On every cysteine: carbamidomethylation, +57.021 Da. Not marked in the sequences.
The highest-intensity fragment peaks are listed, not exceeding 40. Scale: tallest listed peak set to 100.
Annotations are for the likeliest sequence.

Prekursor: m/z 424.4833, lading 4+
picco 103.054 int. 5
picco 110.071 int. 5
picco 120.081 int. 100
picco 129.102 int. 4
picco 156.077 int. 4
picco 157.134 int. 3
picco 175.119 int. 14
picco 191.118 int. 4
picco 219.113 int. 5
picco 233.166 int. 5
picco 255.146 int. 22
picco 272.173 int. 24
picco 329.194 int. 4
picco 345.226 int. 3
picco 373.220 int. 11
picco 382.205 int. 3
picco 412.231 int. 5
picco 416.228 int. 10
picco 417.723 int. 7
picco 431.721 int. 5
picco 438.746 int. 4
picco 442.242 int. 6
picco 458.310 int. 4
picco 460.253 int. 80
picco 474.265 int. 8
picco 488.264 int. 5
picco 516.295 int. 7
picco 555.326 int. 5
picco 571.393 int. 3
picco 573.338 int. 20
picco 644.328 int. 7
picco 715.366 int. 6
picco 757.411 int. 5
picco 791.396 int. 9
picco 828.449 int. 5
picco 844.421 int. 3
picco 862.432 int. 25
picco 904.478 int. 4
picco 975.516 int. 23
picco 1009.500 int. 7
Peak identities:
- y1, 175.119
- y2, 272.173
- y3, 373.220
- y4, 460.253
- y5, 573.338
- b2++, 129.102
- b5, 644.328
- b6, 791.396
- b7, 862.432
- b7++, 431.721
- b8, 975.516
- b8++, 488.264
- y2-NH3, 255.146
- y4-H2O, 442.242
- y5-H2O, 555.326
- b7-H2O, 844.421
- int FA-CO, 191.118
- int FA, 219.113
- imm(F), 120.081
Matches: {"KKEEEFALFLSTPR": "99%"}
Modified residues: none
Molecular formula: C78H123N19O23
Calculated mass: 1693.9039 Da
Share of listed intensity explained: 77%
Cleavages seen: 10 of 13
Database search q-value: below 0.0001
Protein match: Uncharacterized protein (TGME49_309600, A0A125YR84)
Organism: Toxoplasma gondii
Precursor neutral mass: 1693.904 Da

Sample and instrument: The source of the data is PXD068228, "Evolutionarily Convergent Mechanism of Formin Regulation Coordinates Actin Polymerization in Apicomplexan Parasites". The sample is from Toxoplasma gondii ME49. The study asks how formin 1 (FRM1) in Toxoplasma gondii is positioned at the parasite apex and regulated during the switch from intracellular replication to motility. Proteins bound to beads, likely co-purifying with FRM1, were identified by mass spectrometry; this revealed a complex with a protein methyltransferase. The peptides come from proteins digested with trypsin. The instrument in this experiment was Orbitrap Eclipse.